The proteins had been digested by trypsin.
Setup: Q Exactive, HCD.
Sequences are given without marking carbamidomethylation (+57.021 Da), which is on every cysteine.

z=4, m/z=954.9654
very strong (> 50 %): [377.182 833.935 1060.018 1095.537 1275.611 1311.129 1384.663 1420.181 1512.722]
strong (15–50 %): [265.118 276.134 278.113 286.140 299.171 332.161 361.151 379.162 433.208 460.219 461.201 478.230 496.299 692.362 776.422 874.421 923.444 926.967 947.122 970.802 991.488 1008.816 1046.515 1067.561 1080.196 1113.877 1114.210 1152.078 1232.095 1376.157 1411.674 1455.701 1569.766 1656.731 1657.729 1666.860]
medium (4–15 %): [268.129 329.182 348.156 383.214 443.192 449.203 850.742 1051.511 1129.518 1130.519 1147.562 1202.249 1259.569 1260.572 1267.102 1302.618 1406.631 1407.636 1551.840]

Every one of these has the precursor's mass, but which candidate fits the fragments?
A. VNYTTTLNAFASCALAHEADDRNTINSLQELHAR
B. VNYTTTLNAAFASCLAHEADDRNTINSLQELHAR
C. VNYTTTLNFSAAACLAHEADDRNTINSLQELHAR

Selected: B, VNYTTTLNAAFASCLAHEADDRNTINSLQELHAR. Matched fragment ions of the b and y series: 26 for A, 31 for B and 23 for C.

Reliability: secure, 99%
Peaks accounted for: y3 = 383.214, y4 = 496.299, y9 = 1067.561, y13 = 1551.840, y13++ = 776.422, y14 = 1666.860, y14++ = 833.935, y16++ = 926.967, y17++ = 991.488, y18++ = 1060.018, y19++ = 1095.537, y20++ = 1152.078, y21++ = 1232.095, y22++ = 1275.611, y22+++ = 850.742, y23++ = 1311.129, y23+++ = 874.421, y24++ = 1384.663, y24+++ = 923.444, y25++ = 1420.181, y25+++ = 947.122, y26++ = 1455.701, y26+++ = 970.802, y27++ = 1512.722, y27+++ = 1008.816, y28+++ = 1046.515, y29+++ = 1080.196, y30+++ = 1113.877, y31+++ = 1147.562, b3 = 377.182, b4 = 478.230, y18-NH3++ = 1051.511, y22-NH3++ = 1267.102, y23-NH3++ = 1302.618, y24-NH3++ = 1376.157, y25-NH3++ = 1411.674, b4-H2O = 460.219, b4-NH3 = 461.201, b23-H2O++ = 1259.569, internal YT = 265.118, internal NY = 278.113, internal LNA = 299.171, internal TLN = 329.182, internal NYT-H2O = 361.151, internal NYT = 379.162, y30+++ isotope = 1114.210